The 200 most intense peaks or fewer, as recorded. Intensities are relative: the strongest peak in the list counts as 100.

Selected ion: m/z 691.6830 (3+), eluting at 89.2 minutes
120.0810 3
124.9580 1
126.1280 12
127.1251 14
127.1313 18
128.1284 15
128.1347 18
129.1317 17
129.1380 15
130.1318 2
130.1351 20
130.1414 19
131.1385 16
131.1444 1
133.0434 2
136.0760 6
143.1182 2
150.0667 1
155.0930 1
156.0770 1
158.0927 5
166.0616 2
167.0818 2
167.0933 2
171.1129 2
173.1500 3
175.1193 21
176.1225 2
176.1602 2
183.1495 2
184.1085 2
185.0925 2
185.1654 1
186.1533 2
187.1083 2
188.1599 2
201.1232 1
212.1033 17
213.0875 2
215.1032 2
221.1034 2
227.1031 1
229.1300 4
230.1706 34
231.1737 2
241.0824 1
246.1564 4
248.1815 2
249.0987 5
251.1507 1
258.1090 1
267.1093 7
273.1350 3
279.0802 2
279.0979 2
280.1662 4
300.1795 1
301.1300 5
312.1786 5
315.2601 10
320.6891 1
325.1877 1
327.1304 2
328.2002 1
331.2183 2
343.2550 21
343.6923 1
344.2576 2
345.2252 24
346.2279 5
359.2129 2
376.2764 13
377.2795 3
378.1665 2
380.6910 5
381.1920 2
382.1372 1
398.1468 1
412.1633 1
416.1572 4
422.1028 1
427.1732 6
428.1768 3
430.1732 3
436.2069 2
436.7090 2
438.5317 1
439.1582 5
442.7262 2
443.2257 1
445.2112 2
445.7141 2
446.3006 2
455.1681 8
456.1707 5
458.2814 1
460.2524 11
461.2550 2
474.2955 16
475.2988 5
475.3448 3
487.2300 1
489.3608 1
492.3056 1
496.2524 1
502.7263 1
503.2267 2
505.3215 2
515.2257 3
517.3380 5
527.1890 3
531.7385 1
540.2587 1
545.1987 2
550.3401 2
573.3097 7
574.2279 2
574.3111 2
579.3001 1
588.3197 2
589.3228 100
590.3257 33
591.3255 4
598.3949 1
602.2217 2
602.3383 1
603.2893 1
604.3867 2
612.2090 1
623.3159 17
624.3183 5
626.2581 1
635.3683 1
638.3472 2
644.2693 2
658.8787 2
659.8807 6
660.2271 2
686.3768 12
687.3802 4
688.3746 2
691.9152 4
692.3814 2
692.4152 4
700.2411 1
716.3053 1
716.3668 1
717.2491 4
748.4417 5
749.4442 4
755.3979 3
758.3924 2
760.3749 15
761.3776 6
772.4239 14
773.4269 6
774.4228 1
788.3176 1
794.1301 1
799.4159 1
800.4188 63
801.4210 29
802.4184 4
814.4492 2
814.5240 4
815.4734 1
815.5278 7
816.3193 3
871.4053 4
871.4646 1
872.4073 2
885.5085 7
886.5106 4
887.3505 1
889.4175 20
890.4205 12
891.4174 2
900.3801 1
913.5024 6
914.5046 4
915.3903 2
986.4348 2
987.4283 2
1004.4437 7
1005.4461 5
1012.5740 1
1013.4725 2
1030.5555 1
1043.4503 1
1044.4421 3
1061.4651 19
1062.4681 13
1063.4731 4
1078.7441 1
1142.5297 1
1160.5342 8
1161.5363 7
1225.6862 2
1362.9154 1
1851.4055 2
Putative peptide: (+229.16)-IMDPNIVGN(+0.98)EHYDVAR (0.99)
Modifications: a TMT 6/10/11-plex tag on the N-terminus and deamidation on N9
Formula: C87[13C]4H142N23[15N]O29S
Theoretical neutral mass: 2072.0200 Da
Error: +3.5 ppm
Share of listed intensity explained: 79%
Bonds covered: 15 of 15
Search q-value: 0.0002
Protein match: ATP synthase F(1) complex catalytic subunit beta, mitochondrial (Atp5f1b, P56480)
Location: 407-422
Species: Mus musculus
Order taken from the database: none
Identified fragments:
ion	m/z
y1+	175.12
y2+	246.16
y3+	345.23
y4+	460.25
y5+	623.32
y6+	760.37
y6++	380.69
y7+	889.42
y7++	445.21
y8+	1004.44
y8++	502.73
y9+	1061.47
y10+	1160.53
b1+	343.26
b2+	474.30
b3+	589.32
b4+	686.38
b5+	800.42
b6+	913.50
b7+	1012.57
y1-NH3+	158.09
y2-NH3+	229.13
y3-NH3+	328.20
y7-H2O+	871.41
y7-H2O++	436.21
y8-H2O+	986.43
y9-H2O+	1043.45
y9-NH3+	1044.44
y10-H2O+	1142.53
a1+	315.26
a2+	446.30
a5+	772.42
a6+	885.51
int VA-CO	143.12
int VA	171.11
int PN-CO	184.11
int DP-CO	185.09
int DV-CO	187.11
int PN	212.10
int DP	213.09
int DV	215.10
int EH-H2O	249.10
int EH	267.11
int HY-CO	273.14
int YD	279.10
int HY	301.13
int PNI	325.19
int DPN	327.13
int YDV	378.17
int N(+0.98)EH	382.14
int EHY-H2O	412.16
int HYD	416.16
int EHY	430.17
int GN(+0.98)EH	439.16
int HYDV	515.23
int N(+0.98)EHY	545.20
Y immonium	136.08
tag ion	230.17
reporter	126.13
reporter	127.13
reporter	127.13
reporter	128.13
reporter	128.13
reporter	129.13
reporter	129.14
reporter	130.13
reporter	130.14
reporter	130.14
reporter	131.14
reporter	131.14
y1+ isotope	176.12
tag ion isotope	231.17
b1+ isotope	344.26
y3+ isotope	346.23
y6++ isotope	381.19
y7-H2O++ isotope	436.71
y7++ isotope	445.71
y4+ isotope	461.26
b2+ isotope	475.30
b3+ isotope	590.33
b3+ 2nd isotope	591.33
y5+ isotope	624.32
b4+ isotope	687.38
y6+ isotope	761.38
a5+ isotope	773.43
b5+ isotope	801.42
b5+ 2nd isotope	802.42
y7-H2O+ isotope	872.41
a6+ isotope	886.51
y7+ isotope	890.42
y7+ 2nd isotope	891.42
b6+ isotope	914.50
y8+ isotope	1005.45
y9+ isotope	1062.47
y9+ 2nd isotope	1063.47
y10+ isotope	1161.54

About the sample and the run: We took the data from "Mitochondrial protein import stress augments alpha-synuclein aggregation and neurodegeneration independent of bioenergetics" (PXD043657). Organism of origin: Mus musculus. Experimental condition: material: spinal cord, Triton X-100 insoluble fraction; extract: 0.5% Triton X-100 insoluble fraction. The protease here was trypsin. Mass spectrometer used: Orbitrap Fusion Lumos.